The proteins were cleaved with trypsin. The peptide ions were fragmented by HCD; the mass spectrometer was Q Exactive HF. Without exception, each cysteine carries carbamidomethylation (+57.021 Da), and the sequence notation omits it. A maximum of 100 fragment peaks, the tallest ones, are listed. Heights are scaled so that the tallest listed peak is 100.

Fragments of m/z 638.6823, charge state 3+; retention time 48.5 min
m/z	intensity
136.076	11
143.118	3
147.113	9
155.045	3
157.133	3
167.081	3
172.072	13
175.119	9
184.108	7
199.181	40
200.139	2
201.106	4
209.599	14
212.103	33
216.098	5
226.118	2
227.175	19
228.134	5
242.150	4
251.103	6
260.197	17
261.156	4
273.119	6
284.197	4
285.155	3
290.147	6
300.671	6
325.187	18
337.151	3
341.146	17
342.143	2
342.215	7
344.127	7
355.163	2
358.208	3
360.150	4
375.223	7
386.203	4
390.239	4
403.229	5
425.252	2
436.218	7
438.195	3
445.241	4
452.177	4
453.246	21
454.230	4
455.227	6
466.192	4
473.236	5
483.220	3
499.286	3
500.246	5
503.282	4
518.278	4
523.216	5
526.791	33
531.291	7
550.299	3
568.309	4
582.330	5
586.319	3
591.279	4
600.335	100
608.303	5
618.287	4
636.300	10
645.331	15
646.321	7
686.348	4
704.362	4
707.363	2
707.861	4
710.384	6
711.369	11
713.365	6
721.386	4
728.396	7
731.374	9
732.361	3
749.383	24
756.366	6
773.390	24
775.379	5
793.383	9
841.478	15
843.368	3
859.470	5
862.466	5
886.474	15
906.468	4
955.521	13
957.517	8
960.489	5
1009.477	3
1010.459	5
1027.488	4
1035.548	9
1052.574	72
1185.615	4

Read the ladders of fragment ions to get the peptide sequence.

The neutral mass of the precursor (m/z 638.6823, 3+) is 1913.025 Da.

y ions, from the C-terminus, starting at water plus a proton (19.018):
y1 147.113: +128.095 = K
y2 260.197: +113.084 = L/I
y3 375.223: +115.026 = D
y4 503.282: +128.059 = Q
y5 600.335: +97.053 = P
y6 728.396: +128.061 = Q
y7 841.478: +113.082 = L/I
y8 955.521: +114.043 = N
y9 1052.574: +97.053 = P
Subtract the last y ion from the whole peptide (MH+): 861.46 = residues not identified by this step

b ladder, starting at 1.007 for a proton, read from the N-terminus:
b2 227.175: +226.168 = a mass that would fit L/I + L/I
b3 390.239: +163.064 = Y
b ion 749.383: +359.144 = residues not identified by this step
b ion 862.466: +113.083 = L/I

Putting the steps together: [226.168]Y[359.144]LPNLQPQDLK. This is not a full sequence. L stands for leucine or isoleucine, which have the same mass.

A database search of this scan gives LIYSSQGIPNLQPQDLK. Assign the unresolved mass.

- LI: calculated 226.168, observed 226.168
- SSQG: calculated 359.144, observed 359.144
Peptide mass: 1913.026 Da (calculated).

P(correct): 0.99
Fragment matches: 147.11 [y1+] | 260.20 [y2+] | 375.22 [y3+] | 503.28 [y4+] | 600.34 [y5+] | 300.67 [y5++] | 728.40 [y6+] | 841.48 [y7+] | 955.52 [y8+] | 1052.57 [y9+] | 526.79 [y9++] | 227.18 [b2+] | 390.24 [b3+] | 749.38 [b7+] | 862.47 [b8+] | 582.33 [y5-H2O+] | 710.38 [y6-H2O+] | 711.37 [y6-NH3+] | 1035.55 [y9-NH3+] | 518.28 [y9-NH3++] | 731.37 [b7-H2O+] | 732.36 [b7-NH3+] | 199.18 [a2+] | 721.39 [a7+] | 957.52 [parent++] | 184.11 [PN-CO internal] | 200.14 [NL-CO internal] | 212.10 [PN internal] | 216.10 [SQ internal] | 226.12 [QP internal] | 228.13 [NL internal] | 242.15 [LQ internal] | 251.10 [YS internal] | 273.12 [SQG internal] | 325.19 [IPN internal] | 341.15 [PQD internal] | 360.15 [SSQG internal] | 386.20 [SQGI internal] | 453.25 [PNLQ internal] | 454.23 [PQDL internal] | 466.19 [YSSQ internal] | 550.30 [PNLQP internal] | 136.08 [imm Y]